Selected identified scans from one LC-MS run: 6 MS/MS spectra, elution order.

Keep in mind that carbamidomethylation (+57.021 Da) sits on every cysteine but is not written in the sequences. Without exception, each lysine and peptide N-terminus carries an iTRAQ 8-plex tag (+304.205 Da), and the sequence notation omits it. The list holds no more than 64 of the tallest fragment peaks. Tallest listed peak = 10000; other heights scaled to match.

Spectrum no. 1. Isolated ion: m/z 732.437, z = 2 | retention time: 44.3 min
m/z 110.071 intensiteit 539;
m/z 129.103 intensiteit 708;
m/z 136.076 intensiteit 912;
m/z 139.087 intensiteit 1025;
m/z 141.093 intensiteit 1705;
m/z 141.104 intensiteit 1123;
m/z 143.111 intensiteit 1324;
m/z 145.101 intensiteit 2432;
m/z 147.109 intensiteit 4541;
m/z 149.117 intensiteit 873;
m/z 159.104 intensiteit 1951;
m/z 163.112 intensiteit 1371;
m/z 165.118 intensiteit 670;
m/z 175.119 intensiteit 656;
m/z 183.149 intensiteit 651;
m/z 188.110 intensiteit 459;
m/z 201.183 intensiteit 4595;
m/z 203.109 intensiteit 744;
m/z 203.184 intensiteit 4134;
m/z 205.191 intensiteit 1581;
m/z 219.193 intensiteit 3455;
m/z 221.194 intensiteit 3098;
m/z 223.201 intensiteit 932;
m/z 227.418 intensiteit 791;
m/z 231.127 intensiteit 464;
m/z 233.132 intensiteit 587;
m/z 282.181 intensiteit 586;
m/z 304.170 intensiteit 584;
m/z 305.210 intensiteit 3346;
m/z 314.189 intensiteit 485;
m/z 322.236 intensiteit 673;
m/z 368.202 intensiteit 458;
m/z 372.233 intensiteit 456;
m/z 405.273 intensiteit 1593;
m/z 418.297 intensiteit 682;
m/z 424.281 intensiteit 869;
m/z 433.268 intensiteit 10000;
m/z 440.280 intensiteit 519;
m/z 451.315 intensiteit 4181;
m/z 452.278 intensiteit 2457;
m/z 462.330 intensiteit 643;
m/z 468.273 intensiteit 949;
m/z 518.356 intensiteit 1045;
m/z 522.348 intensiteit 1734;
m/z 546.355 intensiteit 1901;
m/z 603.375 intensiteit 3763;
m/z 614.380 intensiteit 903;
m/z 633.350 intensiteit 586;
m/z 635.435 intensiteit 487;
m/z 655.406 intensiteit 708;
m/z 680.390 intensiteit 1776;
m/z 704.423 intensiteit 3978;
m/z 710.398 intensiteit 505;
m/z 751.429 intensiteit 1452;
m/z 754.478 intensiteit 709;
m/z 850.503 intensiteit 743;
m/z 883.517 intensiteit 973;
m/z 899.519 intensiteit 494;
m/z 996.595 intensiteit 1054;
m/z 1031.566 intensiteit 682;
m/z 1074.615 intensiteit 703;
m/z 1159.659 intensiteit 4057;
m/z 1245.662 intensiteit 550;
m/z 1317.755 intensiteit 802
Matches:
1. FIDAVYK, 90%
Peak labels: [(451.32, "y1 +K"), (614.38, "y2 +Y"), (899.52, "y5 +DAV"), (452.28, "b1 +F"), (680.39, "b3 +ID"), (751.43, "b4 +A"), (850.50, "b5 +V"), (424.28, "a1"), (136.08, "imm(Y)"), (305.21, "intact tag")]

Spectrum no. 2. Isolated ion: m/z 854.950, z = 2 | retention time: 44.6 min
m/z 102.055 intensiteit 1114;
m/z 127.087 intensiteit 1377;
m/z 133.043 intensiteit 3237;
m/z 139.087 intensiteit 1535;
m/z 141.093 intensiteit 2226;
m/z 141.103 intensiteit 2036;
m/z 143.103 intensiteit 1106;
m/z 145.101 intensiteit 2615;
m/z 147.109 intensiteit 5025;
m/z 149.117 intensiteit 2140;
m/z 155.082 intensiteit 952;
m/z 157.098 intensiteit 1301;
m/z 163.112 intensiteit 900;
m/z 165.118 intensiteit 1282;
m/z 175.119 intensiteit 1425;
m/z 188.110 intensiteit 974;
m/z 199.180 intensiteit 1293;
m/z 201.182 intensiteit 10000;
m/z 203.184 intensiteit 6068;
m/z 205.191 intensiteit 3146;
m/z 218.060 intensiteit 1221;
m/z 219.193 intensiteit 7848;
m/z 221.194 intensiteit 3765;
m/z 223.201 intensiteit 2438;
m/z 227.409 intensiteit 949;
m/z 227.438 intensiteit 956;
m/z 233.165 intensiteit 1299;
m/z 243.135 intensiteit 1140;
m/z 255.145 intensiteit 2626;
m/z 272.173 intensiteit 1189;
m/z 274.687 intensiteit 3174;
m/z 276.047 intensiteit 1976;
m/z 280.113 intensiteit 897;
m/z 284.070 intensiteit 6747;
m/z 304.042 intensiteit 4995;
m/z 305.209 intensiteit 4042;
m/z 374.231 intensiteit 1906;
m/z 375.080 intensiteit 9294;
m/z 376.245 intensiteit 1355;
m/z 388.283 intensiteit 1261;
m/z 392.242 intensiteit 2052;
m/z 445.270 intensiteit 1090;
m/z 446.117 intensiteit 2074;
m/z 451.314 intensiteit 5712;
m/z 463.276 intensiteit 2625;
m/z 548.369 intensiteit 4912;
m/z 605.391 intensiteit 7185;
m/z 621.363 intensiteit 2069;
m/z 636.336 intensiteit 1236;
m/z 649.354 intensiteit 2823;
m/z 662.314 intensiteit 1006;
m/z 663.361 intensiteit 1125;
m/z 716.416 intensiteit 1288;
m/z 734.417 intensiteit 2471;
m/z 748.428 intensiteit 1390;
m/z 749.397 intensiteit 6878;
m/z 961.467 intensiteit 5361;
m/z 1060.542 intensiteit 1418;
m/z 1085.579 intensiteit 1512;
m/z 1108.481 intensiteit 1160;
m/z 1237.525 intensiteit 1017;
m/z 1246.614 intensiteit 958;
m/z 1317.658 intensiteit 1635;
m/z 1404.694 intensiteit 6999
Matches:
1. SAWVPDYSGGLPR, 99%
Peak labels: [(175.12, "y1 +R"), (272.17, "y2 +P"), (749.40, "y7"), (961.47, "y9 +PD"), (1060.54, "y10 +V"), (1246.61, "y11 +W"), (1317.66, "y12 +A"), (392.24, "b1 +S"), (463.28, "b2 +A"), (649.35, "b3 +W"), (748.43, "b4 +V"), (255.15, "y2-NH3"), (445.27, "b2-H2O"), (621.36, "a3")]

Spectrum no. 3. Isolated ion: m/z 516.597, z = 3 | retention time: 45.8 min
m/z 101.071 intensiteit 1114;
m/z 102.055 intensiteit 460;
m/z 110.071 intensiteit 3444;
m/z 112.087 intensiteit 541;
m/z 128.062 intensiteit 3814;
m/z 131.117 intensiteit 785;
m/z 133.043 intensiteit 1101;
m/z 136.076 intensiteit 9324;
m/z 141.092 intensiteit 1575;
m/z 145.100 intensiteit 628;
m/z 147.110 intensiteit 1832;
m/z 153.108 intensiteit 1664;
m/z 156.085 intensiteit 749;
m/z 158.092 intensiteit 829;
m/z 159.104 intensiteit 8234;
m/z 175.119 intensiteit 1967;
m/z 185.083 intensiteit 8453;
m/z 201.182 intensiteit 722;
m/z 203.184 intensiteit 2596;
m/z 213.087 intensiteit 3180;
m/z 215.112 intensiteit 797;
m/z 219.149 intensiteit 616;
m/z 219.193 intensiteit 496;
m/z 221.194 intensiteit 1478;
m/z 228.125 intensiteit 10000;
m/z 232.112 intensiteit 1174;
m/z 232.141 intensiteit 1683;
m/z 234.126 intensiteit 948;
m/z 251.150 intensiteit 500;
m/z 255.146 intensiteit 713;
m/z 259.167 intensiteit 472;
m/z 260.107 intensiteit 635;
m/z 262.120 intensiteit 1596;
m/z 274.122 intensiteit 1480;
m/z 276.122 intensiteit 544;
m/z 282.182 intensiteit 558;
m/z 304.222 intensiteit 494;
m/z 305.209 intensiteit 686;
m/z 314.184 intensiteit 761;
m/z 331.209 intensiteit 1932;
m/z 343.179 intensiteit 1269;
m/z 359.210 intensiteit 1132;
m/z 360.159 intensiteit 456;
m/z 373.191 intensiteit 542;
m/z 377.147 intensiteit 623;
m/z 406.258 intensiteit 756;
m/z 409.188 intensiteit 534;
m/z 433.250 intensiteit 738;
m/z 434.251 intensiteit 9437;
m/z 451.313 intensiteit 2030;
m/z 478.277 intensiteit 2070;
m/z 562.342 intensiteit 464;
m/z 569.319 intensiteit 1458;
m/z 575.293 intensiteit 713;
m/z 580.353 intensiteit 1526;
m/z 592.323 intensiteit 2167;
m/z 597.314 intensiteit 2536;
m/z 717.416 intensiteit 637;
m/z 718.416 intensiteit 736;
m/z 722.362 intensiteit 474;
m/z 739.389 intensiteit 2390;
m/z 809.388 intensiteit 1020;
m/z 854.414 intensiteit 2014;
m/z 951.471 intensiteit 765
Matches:
1. EYPDFNFVGR, 99%
Peak labels: [(175.12, "y1 +R"), (232.14, "y2 +G"), (331.21, "y3 +V"), (478.28, "y4 +F"), (592.32, "y5 +N"), (739.39, "y6 +F"), (854.41, "y7 +D"), (951.47, "y8 +P"), (434.25, "b1 +E"), (597.31, "b2 +Y"), (809.39, "b4 +PD"), (158.09, "y1-NH3"), (215.11, "y2-NH3"), (314.18, "y3-NH3"), (575.29, "y5-NH3"), (722.36, "y6-NH3"), (406.26, "a1"), (569.32, "a2"), (377.15, "int DFN"), (409.19, "int FNF"), (102.06, "imm(E)"), (112.09, "imm(R-NH3)"), (136.08, "imm(Y)")]

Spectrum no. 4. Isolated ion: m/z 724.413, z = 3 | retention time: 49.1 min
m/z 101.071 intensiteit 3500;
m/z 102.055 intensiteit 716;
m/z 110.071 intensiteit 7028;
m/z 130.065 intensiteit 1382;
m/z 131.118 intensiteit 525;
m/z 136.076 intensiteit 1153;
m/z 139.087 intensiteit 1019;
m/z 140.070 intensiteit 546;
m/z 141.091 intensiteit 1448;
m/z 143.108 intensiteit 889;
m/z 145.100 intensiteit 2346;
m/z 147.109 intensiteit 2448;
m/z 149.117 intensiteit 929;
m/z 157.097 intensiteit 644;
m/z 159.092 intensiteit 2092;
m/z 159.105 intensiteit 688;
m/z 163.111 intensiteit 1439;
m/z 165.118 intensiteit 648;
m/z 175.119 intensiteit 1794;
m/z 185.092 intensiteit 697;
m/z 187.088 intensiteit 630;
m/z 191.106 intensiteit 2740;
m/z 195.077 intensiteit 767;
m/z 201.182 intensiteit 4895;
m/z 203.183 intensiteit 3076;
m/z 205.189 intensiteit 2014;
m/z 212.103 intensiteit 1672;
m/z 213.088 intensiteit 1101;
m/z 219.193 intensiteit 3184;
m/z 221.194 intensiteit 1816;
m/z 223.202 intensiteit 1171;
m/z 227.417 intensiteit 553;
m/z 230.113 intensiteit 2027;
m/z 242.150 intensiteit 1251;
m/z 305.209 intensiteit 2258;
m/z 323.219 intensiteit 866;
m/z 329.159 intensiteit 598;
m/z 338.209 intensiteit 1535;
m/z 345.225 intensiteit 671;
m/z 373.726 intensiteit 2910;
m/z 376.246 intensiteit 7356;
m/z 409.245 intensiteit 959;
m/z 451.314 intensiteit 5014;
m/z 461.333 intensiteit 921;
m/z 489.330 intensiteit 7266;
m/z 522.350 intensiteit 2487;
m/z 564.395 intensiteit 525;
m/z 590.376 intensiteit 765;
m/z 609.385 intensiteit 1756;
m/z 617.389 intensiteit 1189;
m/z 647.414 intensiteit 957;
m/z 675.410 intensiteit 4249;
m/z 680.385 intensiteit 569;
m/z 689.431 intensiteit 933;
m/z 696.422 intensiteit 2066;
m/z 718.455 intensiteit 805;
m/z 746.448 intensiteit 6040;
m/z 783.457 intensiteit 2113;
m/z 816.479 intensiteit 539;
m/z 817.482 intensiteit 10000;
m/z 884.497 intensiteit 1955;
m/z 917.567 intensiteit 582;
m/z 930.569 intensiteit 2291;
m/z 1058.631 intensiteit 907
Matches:
1. AIWAALQTQTSSSAK, 99%
Peak labels: [(451.31, "y1 +K"), (522.35, "y2 +A"), (609.39, "y3 +S"), (696.42, "y4 +S"), (783.46, "y5 +S"), (884.50, "y6 +T"), (376.25, "b1 +A"), (489.33, "b2 +I"), (675.41, "b3 +W"), (746.45, "b4 +A"), (817.48, "b5 +A"), (930.57, "b6 +L"), (1058.63, "b7 +Q"), (461.33, "a2"), (647.41, "a3"), (718.46, "a4"), (212.10, "int QT-H2O"), (230.11, "int QT"), (242.15, "int LQ"), (329.16, "int WAA"), (101.07, "imm(Q)"), (159.09, "imm(W)"), (305.21, "intact tag")]

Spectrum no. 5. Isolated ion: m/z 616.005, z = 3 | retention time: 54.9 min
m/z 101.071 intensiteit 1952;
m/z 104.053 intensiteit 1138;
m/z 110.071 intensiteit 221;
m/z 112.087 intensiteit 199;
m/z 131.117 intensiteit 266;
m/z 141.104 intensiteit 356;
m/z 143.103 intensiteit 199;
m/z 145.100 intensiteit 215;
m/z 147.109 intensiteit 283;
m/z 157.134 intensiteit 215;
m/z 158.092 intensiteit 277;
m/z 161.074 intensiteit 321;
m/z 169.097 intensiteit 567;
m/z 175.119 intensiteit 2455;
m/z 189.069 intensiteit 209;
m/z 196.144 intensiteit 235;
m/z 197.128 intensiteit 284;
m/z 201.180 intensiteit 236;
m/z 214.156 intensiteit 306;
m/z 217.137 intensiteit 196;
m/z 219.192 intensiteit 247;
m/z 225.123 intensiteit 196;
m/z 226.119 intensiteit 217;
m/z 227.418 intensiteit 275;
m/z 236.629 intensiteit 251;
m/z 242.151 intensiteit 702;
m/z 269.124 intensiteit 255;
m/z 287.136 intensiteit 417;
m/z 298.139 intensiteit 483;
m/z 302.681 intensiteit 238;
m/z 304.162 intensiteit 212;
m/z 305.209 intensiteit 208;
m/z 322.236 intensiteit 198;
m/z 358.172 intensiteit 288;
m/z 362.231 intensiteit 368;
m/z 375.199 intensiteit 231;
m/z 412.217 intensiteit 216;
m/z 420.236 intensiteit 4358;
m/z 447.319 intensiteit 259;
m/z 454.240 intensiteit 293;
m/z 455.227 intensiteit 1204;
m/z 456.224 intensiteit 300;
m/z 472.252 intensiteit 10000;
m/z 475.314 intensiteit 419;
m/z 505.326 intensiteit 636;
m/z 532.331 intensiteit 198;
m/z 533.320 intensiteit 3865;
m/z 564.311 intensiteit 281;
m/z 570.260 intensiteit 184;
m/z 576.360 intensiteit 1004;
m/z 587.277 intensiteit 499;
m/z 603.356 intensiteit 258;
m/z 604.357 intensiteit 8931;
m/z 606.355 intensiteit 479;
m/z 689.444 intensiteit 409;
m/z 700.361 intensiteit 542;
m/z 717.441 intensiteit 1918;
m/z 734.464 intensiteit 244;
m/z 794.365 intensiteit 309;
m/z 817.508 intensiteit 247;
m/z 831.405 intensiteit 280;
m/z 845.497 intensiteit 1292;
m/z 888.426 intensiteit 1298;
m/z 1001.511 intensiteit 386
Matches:
1. DLAIQLGMLDPAER, 99%
Peak labels: [(175.12, "y1 +R"), (304.16, "y2 +E"), (375.20, "y3 +A"), (472.25, "y4 +P"), (236.63, "y4 2+"), (587.28, "y5 +D"), (700.36, "y6 +L"), (831.41, "y7 +M"), (888.43, "y8 +G"), (1001.51, "y9 +L"), (420.24, "b1 +D"), (533.32, "b2 +L"), (604.36, "b3 +A"), (717.44, "b4 +I"), (845.50, "b5 +Q"), (158.09, "y1-NH3"), (287.14, "y2-NH3"), (358.17, "y3-NH3"), (454.24, "y4-H2O"), (455.23, "y4-NH3"), (570.26, "y5-NH3"), (505.33, "a2"), (576.36, "a3"), (817.51, "a5"), (161.07, "int GM-CO"), (169.10, "int PA"), (189.07, "int GM"), (214.16, "int IQ-CO"), (242.15, "int IQ"), (298.14, "int PAE"), (101.07, "imm(Q)"), (104.05, "imm(M)"), (112.09, "imm(R-NH3)")]

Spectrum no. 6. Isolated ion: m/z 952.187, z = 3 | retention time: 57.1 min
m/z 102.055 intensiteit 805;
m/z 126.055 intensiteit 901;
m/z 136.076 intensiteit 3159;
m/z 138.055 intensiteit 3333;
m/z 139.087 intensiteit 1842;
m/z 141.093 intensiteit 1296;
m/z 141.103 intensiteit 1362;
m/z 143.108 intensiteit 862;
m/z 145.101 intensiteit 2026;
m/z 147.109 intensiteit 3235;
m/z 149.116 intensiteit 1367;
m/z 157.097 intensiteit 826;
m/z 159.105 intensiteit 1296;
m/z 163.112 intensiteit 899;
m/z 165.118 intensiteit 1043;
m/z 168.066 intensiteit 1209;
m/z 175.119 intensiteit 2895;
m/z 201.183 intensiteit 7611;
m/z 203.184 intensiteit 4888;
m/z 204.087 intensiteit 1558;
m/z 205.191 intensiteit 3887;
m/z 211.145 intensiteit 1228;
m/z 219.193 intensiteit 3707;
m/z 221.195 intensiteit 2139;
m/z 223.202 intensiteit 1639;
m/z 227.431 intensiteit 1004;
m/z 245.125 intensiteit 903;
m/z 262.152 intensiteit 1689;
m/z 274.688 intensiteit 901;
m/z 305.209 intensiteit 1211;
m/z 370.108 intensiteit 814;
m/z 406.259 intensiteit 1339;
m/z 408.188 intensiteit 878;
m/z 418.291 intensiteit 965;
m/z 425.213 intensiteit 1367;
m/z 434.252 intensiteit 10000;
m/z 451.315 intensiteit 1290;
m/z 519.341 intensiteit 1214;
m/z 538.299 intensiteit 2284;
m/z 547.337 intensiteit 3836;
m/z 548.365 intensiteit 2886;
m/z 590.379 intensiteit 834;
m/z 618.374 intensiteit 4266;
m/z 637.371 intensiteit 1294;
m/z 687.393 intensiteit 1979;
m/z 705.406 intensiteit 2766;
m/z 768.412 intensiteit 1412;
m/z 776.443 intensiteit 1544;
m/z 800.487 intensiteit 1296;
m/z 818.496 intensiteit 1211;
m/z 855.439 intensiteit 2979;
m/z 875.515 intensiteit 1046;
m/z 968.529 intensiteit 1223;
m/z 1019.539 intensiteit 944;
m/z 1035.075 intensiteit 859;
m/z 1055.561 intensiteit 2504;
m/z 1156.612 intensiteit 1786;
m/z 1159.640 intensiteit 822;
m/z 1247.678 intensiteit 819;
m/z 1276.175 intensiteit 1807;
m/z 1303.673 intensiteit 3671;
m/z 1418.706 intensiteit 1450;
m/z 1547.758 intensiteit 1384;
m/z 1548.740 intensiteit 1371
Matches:
1. ELASLGKEDFTSLSMVLYSR, 99%
Peak labels: [(175.12, "y1 +R"), (262.15, "y2 +S"), (425.21, "y3 +Y"), (538.30, "y4 +L"), (637.37, "y5 +V"), (768.41, "y6 +M"), (855.44, "y7 +S"), (968.53, "y8 +L"), (1055.56, "y9 +S"), (1156.61, "y10 +T"), (1303.67, "y11 +F"), (1418.71, "y12 +D"), (1547.76, "y13 +E"), (434.25, "b1 +E"), (547.34, "b2 +L"), (618.37, "b3 +A"), (705.41, "b4 +S"), (818.50, "b5 +L"), (875.52, "b6 +G"), (776.44, "b9 2+ +KED"), (245.13, "y2-NH3"), (408.19, "y3-NH3"), (687.39, "b4-H2O"), (800.49, "b5-H2O"), (1035.08, "b14-H2O 2+"), (406.26, "a1"), (519.34, "a2"), (590.38, "a3"), (102.06, "imm(E)"), (136.08, "imm(Y)")]

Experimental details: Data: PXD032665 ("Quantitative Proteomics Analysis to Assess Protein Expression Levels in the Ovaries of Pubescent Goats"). The analysed material came from Capra hircus. Digestion: trypsin. The measurements were made on Q Exactive HF.